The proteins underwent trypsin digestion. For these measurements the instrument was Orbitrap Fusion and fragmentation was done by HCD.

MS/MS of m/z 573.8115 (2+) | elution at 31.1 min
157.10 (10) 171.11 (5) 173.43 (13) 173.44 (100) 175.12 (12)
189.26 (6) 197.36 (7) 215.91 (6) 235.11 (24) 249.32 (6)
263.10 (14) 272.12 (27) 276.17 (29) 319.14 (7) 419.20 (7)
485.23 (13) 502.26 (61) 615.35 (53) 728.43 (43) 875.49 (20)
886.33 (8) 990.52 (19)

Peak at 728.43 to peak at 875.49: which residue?
The spacing of 147.06 matches phenylalanine (F), whose residue mass is 147.07.

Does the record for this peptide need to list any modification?
Yes. Reportable: deamidation on N3.

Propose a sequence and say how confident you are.
1) GVN(deam)FIIPETR, probability 99%

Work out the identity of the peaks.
[(502.26, "y4"), (615.35, "y5"), (728.43, "y6"), (276.17, "y2"), (272.12, "b3"), (235.11, "int. N(deam)F-CO"), (875.49, "y7"), (990.52, "y8"), (263.10, "int. N(deam)F"), (485.23, "y4-NH3"), (175.12, "y1"), (157.10, "b2"), (419.20, "b4")]

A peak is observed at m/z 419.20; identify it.
m/z 419.20 is labelled b4, which refers to the first 4 residues (GVNF), charge 1+.

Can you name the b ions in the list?
b2, b3 and b4.

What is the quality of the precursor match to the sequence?
m/z calculated: 573.8113. Resulting error: +0.3 ppm.

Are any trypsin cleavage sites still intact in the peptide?
No missed sites.